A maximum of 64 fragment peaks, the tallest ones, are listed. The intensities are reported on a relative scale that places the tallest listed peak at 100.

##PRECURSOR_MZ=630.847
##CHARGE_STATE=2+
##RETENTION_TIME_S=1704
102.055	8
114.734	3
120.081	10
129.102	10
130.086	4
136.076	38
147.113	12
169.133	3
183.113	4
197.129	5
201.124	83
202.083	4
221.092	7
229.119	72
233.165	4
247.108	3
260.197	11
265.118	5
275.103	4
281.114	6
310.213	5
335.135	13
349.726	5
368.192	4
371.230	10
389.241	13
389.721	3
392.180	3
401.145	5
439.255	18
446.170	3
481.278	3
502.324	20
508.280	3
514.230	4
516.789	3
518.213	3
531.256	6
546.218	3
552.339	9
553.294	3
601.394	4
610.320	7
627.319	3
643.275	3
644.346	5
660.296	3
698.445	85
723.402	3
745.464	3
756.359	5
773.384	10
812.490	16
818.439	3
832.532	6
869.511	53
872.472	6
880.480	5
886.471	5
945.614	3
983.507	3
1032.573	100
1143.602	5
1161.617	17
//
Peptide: VEYGNPVIEIK, probability 0.99
Mods: none; Chemical formula: C58H93N13O18; Calculated mass: 1259.6762 Da; Intensity explained: 82%; Bond coverage: 10 of 10; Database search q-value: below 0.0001; Observed mass: 1259.679 Da; Stretches of unproven order: none
Matched peaks: 102.055 imm E, 129.102 y1-18, 130.086 y1-17, 136.076 imm Y, 147.113 y1, 169.133 int(PV-28), 197.129 int(PV), 201.124 a2, 221.092 int(YG), 229.119 b2, 260.197 y2, 310.213 int(PVI), 335.135 int(YGN), 349.726 y6^2, 368.192 int(GNPV), 371.230 y3-18, 389.241 y3, 392.180 b3, 439.255 int(PVIE), 502.324 y4, 508.280 y9-17^2, 516.789 y9^2, 546.218 b5-17, 552.339 int(PVIEI), 601.394 y5, 643.275 b6-17, 660.296 b6, 698.445 y6, 812.490 y7, 869.511 y8, 1032.573 y9, 1143.602 y10-18, 1161.617 y10

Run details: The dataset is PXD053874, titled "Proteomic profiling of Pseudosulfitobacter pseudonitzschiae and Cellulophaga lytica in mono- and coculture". Species listed for the study: Cellulophaga lytica and Pseudosulfitobacter pseudonitzschiae. Recorded for this sample: material: cells from agar colonies; medium: RMAR agar (1.2% agar). Digestion protease: trypsin. Instrument: Orbitrap Exploris 480 (fragmentation by HCD).